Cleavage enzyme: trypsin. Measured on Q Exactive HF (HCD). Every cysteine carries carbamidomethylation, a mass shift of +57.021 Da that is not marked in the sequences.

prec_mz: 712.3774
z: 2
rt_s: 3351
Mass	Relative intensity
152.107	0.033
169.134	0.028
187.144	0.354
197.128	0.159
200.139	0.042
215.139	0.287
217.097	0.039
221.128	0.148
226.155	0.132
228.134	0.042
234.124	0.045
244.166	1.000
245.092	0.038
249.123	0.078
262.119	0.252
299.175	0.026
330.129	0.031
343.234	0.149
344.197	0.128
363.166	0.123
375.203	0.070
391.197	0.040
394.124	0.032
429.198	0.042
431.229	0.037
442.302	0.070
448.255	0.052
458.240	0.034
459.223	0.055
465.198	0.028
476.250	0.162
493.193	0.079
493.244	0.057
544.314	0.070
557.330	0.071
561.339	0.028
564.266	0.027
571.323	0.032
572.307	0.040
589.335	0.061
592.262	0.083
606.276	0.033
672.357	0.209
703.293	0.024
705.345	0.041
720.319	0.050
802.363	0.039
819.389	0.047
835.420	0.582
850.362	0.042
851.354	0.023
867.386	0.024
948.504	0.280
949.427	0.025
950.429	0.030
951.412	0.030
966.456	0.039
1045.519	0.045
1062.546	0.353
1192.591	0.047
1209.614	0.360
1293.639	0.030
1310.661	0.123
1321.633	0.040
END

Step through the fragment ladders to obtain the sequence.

Precursor: m/z 712.3774; charge: 2+; neutral mass: 1422.740 Da.

y-ion series, C-terminus onward, starting at 19.018 (water plus a proton):
y2 244.166: +225.148 = a gap consistent with K + P
y3 343.234: +99.068 = V
y4 442.302: +99.068 = V
y5 557.330: +115.028 = D
y6 672.357: +115.027 = D
y7 835.420: +163.063 = Y
y8 948.504: +113.084 = L/I
y9 1062.546: +114.042 = N
y10 1209.614: +147.068 = F
y11 1310.661: +101.047 = T
Whole peptide (MH+) minus the last y ion: 113.09 = L/I

From the N-terminus, the b series, with one proton (1.007) as its origin:
b2 215.139: +214.132 = a gap consistent with L/I + T
b4 476.250: +261.111 = a gap consistent with F + N
b5 589.335: +113.085 = L/I

Result: LTFNLYDDVV{225.148}, incomplete where a mass is shown. L stands for leucine or isoleucine, which have the same mass.

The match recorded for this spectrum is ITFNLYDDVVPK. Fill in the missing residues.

225.148: PK, 225.148 by calculation
Total: 1422.739 Da calculated, 1422.740 Da from the precursor.

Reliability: 0.99
Ion assignments:
| m/z | ion |
|---|---|
| 244.166 | y2 |
| 835.420 | y7 |
| 1209.614 | y10 |
| 187.144 | a2 |
| 1062.546 | y9 |
| 215.139 | b2 |
| 948.504 | y8 |
| 262.119 | int(FN) |
| 672.357 | y6 |
| 476.250 | b4 |
| 197.128 | b2-H2O |
| 343.234 | y3 |
| 221.128 | int(TF-CO) |
| 226.155 | y2-H2O |
| 344.197 | b3-H2O |
| 1310.661 | y11 |
| 363.166 | int(TFN) |
| 493.193 | int(YDDV) |
| 249.123 | int(TF) |
| 557.330 | y5 |
| 375.203 | int(FNL) |
| 442.302 | y4 |
| 589.335 | b5 |
| 459.223 | b4-NH3 |
| 448.255 | a4 |
| 1192.591 | y10-NH3 |
| 234.124 | int(FN-CO) |
| 1045.519 | y9-NH3 |
| 228.134 | int(NL) |
| 429.198 | int(DDVV) |
| 200.139 | int(NL-CO) |
| 572.307 | b5-NH3 |
| 391.197 | int(NLY) |
| 458.240 | b4-H2O |
| 394.124 | int(YDD) |
| 571.323 | b5-H2O |
| 330.129 | int(DDV) |
| 1293.639 | y11-NH3 |
| 561.339 | a5 |